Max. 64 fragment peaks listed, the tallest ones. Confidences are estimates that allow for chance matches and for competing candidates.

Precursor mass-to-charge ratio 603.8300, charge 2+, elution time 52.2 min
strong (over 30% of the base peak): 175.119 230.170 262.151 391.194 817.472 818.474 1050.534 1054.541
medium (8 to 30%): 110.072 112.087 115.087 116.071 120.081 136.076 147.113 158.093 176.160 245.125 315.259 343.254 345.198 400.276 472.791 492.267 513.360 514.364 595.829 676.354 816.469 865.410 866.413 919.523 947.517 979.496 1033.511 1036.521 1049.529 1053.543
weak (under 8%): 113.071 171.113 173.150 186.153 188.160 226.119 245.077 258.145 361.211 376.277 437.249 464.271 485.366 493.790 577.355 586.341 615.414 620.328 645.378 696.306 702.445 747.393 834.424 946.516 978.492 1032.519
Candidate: [+229.1629]-LGITSDESR
Confidence: 99%
Modifications: a TMT 6/10/11-plex tag on the N-terminus; Chemical formula: C47[13C]4H88N13[15N]O19; Calculated mass: 1205.6455 Da; Error: -0.0 ppm; Share of listed intensity explained: 41%; Peptide ends: one end was not made by the enzyme; Order not fixed by the main ion series: T4-D6
Interpreted peaks:
112.087	imm. R-NH3
158.093	y_1-NH3+
175.119	y_1+
230.170	whole tag
245.125	y_2-NH3+
262.151	y_2+
315.259	a_1+
343.254	b_1+
391.194	y_3+
400.276	b_2+
485.366	a_3+
513.360	b_3+
816.469	b_6+

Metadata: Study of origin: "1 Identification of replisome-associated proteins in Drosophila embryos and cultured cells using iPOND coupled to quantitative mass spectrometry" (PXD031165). The sample was obtained from Drosophila melanogaster. Sample conditions: extract: iPOND streptavidin pull-down of EdU-labelled nascent chromatin; multiplexed conditions: EdU pulse and thymidine chase replicates. Cleaved with trypsin. Fragmentation = HCD.